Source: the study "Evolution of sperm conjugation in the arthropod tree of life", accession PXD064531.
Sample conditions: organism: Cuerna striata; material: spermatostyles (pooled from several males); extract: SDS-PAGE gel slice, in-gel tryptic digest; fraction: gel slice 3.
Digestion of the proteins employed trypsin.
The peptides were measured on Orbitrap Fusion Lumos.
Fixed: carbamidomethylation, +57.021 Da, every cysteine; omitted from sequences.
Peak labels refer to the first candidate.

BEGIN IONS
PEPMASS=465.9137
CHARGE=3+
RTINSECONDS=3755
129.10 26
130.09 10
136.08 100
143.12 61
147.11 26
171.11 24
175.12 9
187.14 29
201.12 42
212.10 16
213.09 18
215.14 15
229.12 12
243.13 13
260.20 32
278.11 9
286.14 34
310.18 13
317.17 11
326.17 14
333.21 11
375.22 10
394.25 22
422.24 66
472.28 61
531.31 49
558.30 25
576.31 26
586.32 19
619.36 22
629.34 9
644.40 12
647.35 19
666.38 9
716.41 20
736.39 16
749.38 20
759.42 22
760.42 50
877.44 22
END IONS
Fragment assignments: 129.10 [y1-18], 130.09 [y1-17], 136.08 [Imm-Y], 143.12 [internal LG-28], 147.11 [y1], 171.11 [internal LG], 201.12 [internal DL-28], 212.10 [internal NP], 213.09 [internal PD], 229.12 [internal DL], 260.20 [y2], 278.11 [internal YN], 326.17 [internal PDL], 375.22 [y3], 394.25 [a5], 422.24 [b5], 472.28 [y4], 558.30 [b7-18], 576.31 [b7], 586.32 [y5], 619.36 [a8], 629.34 [b8-18], 647.35 [b8], 749.38 [y6], 877.44 [y8]
Shortlist:
1. PLGPGPGAYNPDLK (confidence 0.99)
PTMs: none
Molecular formula: C64H98N16O19
Calculated monoisotopic mass: 1394.7194 Da
Intensity explained: 69%
Backbone bonds with an ion: 9 of 13
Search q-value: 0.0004
From protein: Uncharacterized protein (g.15500, A0A1B6F098)
Protein positions: 85-98
Measured neutral mass: 1394.719 Da
Order taken from the database: P1-G5